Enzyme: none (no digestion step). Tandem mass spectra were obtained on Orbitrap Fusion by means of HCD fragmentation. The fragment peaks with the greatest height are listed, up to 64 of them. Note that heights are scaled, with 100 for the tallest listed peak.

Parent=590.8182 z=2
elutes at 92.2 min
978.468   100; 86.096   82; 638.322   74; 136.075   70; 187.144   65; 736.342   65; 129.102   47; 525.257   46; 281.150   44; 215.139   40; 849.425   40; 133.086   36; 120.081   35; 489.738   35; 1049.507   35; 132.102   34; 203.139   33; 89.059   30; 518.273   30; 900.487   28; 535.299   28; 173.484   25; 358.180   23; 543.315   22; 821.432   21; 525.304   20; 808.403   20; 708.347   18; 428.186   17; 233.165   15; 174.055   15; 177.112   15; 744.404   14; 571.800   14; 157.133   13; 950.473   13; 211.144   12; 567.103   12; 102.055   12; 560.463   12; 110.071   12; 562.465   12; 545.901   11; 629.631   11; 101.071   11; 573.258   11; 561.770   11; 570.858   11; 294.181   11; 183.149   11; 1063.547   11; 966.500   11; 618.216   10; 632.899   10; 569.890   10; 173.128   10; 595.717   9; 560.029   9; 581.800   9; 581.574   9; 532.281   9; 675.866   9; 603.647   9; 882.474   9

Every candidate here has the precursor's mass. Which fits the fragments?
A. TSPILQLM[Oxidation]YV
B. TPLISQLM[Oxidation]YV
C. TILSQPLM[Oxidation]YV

It's C: TILSQPLM[Oxidation]YV. Totals of matched b and y ions: 4 for A, 4 for B and 8 for C.

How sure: secure
Labelled peaks: 281.150 y2 | 428.186 y3 | 638.322 y5 | 966.500 y8 | 215.139 b2 | 543.315 b5 | 900.487 b8 | 1063.547 b9 | 525.304 b5-H2O | 882.474 b8-H2O | 187.144 a2 | 358.180 internal-PLM[Oxidation] | 86.096 imm L/I | 101.071 imm Q | 136.075 imm Y